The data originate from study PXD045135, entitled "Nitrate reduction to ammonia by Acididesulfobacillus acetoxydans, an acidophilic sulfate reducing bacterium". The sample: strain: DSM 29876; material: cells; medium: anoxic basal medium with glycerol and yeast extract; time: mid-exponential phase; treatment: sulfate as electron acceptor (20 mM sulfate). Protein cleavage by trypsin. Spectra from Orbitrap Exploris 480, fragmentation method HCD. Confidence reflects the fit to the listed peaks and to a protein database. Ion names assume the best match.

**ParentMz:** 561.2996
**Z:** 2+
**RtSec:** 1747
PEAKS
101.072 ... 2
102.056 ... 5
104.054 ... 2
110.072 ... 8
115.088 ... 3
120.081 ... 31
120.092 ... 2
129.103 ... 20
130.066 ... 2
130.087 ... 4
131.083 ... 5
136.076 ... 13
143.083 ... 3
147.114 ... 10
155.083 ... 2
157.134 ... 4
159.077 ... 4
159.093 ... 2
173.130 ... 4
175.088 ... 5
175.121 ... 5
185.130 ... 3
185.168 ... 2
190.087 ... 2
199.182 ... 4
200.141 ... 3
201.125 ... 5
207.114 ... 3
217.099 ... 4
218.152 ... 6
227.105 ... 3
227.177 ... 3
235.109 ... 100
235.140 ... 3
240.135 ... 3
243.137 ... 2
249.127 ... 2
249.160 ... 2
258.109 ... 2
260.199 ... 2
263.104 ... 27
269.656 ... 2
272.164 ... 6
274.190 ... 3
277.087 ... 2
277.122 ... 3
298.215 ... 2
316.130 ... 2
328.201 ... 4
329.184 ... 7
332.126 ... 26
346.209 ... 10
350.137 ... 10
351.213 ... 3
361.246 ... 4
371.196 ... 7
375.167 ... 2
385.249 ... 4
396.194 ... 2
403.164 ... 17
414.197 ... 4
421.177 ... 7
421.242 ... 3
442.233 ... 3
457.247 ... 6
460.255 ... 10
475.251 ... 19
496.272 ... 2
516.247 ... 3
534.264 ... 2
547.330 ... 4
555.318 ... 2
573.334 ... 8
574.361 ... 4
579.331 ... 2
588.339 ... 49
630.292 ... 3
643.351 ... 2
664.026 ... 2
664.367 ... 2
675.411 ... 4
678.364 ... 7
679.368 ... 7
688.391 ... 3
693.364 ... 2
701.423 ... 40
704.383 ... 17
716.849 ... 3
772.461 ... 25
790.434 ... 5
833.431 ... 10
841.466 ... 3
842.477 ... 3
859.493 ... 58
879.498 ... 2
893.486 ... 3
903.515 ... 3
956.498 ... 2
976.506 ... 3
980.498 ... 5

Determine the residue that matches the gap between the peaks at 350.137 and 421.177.
For a gap of 71.040, the match is alanine (A), with residue mass 71.037.

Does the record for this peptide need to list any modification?
No, there is none to report.

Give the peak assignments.
235.109 [a_2], 859.493 [y_8], 588.339 [y_5], 701.423 [y_6], 120.081 [F immonium], 263.104 [b_2], 332.126 [b_3-H2O], 772.461 [y_7], 129.103 [y_1-H2O], 475.251 [y_4], 403.164 [b_4-H2O], 346.209 [y_3], 350.137 [b_3], 147.114 [y_1], 421.177 [b_4], 329.184 [y_3-NH3], 371.196 [int(IEQ)], 218.152 [y_2], 272.164 [int(SAI)], 457.247 [y_4-H2O], 201.125 [y_2-NH3], 131.083 [int(SA-CO)], 102.056 [E immonium], 159.077 [int(SA)], 328.201 [y_3-H2O], 385.249 [int(SAII)], 157.134 [int(AI-CO)], 130.087 [y_1-NH3], 199.182 [int(II-CO)], 227.177 [int(II)], 442.233 [int(IEQA)], 200.141 [y_2-H2O], 516.247 [b_5-H2O], 185.130 [int(AI)], 351.213 [y_6²⁺], 421.242 [y_8-H2O²⁺], 534.264 [b_5], 101.072 [Q immonium], 243.137 [int(IE)], 258.109 [int(EQ)], 298.215 [int(AII)]

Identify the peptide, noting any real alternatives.
DFSAIIEQAK
P(correct): 0.99

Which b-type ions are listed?
b2, b3, b4 and b5.

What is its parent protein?
Hydroxylamine reductase (hcp, A0A8S0W699), residues 347 to 356.

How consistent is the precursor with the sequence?
The calculated m/z comes out at 561.2955, for an error of +7.3 ppm.